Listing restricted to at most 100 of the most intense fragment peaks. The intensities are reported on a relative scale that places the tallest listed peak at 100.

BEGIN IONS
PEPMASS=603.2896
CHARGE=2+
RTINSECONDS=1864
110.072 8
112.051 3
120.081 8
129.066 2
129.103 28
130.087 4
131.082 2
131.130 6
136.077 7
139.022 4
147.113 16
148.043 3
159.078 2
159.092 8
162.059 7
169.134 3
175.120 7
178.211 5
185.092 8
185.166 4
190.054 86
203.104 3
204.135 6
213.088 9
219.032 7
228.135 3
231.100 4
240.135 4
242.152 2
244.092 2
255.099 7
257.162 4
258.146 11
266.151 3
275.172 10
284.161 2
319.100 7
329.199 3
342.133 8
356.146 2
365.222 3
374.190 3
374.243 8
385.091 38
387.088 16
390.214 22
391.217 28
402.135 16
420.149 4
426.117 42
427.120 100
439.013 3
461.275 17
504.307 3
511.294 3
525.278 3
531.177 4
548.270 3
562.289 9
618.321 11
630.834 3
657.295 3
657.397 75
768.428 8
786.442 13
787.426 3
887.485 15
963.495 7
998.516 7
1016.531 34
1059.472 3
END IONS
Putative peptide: [Acetyl]-M[Oxidation]ETEPVSVQK
Estimated confidence: 99%
Close rivals: none
PTMs: acetylation on the N-terminus and oxidation on M1
Mass error: +0.1 ppm
Explained intensity: 50%
Bonds covered: 8 of 9
From protein: Protein PML (Pml, Q60953)
Residues: 1-10
Neutral mass: 1204.565 Da
Order not fixed by the main ion series: P5-V6
Identified fragments: y(1)-H2O = 129.103, y(1)-NH3 = 130.087, y(1) = 147.113, a(1) = 162.059, b(1) = 190.054, internal ET-CO = 203.104, internal ET-H2O = 213.088, internal VQ = 228.135, internal ET = 231.100, b(2)-CH4SO = 255.099, y(2)-H2O = 257.162, y(2)-NH3 = 258.146, internal PVS-H2O = 266.151, y(2) = 275.172, internal PVS = 284.161, b(2) = 319.100, y(6)++ = 329.199, b(3)-CH4SO = 356.146, y(3) = 374.243, b(3)-H2O = 402.135, b(3) = 420.149, y(4) = 461.275, internal PVSVQ = 511.294, b(4)-H2O = 531.177, y(6) = 657.397, y(7)-H2O = 768.428, y(7) = 786.442, y(8) = 887.485, y(9)-H2O = 998.516, y(9) = 1016.531, b(9) = 1059.472

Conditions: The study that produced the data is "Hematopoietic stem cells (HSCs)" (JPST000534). Origin (species): Mus musculus. Sample details: material: hematopoietic stem cells. The proteins had been digested by trypsin. Instrument = Orbitrap Fusion Lumos.